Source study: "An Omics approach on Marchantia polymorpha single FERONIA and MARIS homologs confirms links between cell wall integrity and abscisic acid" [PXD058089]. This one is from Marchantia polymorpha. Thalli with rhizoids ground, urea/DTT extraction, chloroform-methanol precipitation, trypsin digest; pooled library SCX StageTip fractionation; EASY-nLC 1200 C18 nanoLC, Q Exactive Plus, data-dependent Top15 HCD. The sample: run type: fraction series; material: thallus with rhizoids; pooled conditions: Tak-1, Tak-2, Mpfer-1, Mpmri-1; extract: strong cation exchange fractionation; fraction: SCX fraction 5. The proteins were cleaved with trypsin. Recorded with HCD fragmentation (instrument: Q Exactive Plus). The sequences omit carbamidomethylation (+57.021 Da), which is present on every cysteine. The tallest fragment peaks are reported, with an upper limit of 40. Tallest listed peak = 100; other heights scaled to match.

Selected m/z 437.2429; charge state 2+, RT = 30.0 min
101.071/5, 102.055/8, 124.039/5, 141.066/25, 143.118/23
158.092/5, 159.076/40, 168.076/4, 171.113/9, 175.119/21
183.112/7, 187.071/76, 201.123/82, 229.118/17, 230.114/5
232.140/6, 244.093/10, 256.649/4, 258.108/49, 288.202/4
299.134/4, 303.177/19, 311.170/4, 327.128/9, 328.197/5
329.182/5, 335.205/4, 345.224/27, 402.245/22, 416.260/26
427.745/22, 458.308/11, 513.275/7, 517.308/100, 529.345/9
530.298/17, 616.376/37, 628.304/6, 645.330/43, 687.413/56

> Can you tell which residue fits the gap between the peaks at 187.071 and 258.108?
The match is alanine (A): gap 71.037, residue mass 71.037.

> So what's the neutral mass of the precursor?
Multiplying (m/z − 1.00728) by 2 gives a neutral mass of 872.471 Da.

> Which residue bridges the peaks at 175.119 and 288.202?
The two peaks differ by 113.083; this matches leucine or isoleucine (L/I), residue mass 113.084.

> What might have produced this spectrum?
GEAVTAGLR
Confidence: almost certain, 99%

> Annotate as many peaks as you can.
102.055: imm(E) | 143.118: int(AV-CO) | 158.092: y1-NH3 | 159.076: a2 | 171.113: int(AV) | 175.119: y1 | 183.112: int(VT-H2O) | 187.071: b2 | 201.123: int(VT) | 230.114: a3 | 258.108: b3 | 288.202: y2 | 328.197: y3-NH3 | 329.182: int(VTAG) | 335.205: y7-H2O 2+ | 345.224: y3 | 416.260: y4 | 517.308: y5 | 616.376: y6 | 687.413: y7

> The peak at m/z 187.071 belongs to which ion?
The peak at m/z 187.071 belongs to b2, i.e. the first 2 residues (GE), charge 1+.